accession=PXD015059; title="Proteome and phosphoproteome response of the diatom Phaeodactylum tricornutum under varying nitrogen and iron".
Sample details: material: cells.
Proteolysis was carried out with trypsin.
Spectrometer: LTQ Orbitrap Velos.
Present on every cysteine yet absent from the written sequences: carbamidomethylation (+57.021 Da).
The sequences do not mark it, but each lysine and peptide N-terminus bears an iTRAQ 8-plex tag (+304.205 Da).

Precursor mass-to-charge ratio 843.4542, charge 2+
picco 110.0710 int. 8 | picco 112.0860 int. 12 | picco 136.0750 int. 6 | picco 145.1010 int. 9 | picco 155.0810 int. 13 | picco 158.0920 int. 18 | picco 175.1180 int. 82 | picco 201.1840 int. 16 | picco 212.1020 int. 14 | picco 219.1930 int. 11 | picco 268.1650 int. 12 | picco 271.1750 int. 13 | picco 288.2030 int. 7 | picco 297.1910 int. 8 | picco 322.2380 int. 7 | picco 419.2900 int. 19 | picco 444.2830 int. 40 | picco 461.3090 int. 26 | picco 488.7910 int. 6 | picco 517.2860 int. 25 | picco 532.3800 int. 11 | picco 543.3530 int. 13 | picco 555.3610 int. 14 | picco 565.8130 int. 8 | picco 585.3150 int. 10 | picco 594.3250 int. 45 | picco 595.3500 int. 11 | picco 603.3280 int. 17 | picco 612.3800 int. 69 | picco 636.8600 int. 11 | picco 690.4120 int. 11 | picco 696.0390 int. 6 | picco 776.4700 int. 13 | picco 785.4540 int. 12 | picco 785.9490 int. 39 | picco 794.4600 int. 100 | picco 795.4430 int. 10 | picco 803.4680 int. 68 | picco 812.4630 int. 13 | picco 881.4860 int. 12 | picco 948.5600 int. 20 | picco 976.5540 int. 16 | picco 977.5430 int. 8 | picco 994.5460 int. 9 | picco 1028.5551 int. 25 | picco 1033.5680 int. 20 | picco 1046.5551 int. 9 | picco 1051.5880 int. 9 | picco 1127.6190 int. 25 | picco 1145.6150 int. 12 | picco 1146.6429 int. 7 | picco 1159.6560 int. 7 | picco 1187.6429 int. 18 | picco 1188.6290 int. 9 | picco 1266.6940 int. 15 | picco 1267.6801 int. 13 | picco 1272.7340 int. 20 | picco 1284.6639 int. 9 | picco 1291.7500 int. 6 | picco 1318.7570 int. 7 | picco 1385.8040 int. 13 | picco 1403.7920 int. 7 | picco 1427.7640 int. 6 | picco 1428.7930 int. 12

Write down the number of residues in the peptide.
12 residues in total.

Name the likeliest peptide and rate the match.
RVFS[+79.9663]AEGPGLIR [0.99]

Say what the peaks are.
y1 175.1180 | y2 288.2030 | y5 555.3610 | y6 612.3800 | y8 812.4630 | b1 461.3090 | y1-17 158.0920 | y2-17 271.1750 | y6-17 595.3500 | y8-17 795.4430 | y9-98 881.4860 | y10-98 1028.5551 | y11-98 1127.6190 | b2-17 543.3530 | b3-17 690.4120 | b4-98 776.4700 | b6-98 976.5540 | b7-98 1033.5680 | b7-98^2 517.2860 | b8-98^2 565.8130 | b9-98 1187.6429 | b9-98^2 594.3250 | a2 532.3800 | precursor-98^2 794.4600 | int. GP 155.0810 | int. GPG 212.1020 | int. PGL 268.1650 | R-17 immonium 112.0860

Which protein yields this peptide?
ATP-grasp domain-containing protein (PHATRDRAFT_37283, B7G2N1), residues 547 to 558.